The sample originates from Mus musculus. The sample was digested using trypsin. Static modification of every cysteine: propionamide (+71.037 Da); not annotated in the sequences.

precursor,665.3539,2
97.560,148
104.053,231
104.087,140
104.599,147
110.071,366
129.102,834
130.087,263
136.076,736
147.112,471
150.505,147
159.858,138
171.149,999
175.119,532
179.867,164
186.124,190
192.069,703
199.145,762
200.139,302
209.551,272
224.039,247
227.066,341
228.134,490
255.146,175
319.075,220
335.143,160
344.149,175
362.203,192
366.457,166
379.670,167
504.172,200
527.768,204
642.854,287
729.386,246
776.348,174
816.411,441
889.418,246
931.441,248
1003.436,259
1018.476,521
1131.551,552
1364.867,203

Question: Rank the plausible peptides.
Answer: VVLSDSPQLSER
Match probability: 0.99

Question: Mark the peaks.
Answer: a(2) = 171.149, b(2) = 199.145, y(10) = 1131.551, y(1) = 175.119, y(9) = 1018.476, y(7) = 816.411, y(8) = 931.441, y(6) = 729.386

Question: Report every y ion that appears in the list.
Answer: y1, y6, y7, y8, y9 and y10.